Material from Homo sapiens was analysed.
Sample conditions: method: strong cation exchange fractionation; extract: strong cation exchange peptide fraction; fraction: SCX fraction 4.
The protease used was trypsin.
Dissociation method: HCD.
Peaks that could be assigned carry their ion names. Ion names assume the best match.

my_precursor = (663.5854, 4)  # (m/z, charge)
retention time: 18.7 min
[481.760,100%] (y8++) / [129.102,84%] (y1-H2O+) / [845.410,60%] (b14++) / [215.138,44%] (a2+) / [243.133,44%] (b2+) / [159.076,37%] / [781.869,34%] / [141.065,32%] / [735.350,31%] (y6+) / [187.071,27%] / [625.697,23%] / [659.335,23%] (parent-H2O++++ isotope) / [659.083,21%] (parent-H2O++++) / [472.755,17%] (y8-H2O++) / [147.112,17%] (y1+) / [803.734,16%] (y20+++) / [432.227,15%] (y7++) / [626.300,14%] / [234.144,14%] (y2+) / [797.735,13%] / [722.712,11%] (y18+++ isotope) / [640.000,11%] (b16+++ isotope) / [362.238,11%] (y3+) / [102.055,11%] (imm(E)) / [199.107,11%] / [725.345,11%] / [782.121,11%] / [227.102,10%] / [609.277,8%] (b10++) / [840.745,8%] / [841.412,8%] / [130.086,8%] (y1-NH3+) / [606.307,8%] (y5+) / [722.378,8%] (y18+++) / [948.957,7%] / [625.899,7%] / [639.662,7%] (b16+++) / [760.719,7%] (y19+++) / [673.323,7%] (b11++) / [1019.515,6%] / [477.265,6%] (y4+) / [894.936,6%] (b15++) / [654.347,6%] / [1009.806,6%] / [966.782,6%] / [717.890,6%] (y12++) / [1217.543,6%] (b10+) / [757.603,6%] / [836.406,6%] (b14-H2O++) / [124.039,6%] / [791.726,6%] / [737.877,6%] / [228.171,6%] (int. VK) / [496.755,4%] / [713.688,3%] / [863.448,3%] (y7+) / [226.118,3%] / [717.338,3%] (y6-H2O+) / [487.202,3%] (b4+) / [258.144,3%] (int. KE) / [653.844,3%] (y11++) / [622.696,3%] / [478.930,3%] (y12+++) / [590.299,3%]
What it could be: {"IEEDKKETEDKKTDVKEEDKSK": "confident"}
PTMs: none; Chemical formula: C110H187N29O46; Mass error: -2.3 ppm; Intensity explained: 67%; Bond coverage: 13 of 21; From protein: Histone deacetylase 2 (HDAC2, Q92769); Residues: 447-468; Protein's organism: Homo sapiens; Precursor neutral mass: 2650.312 Da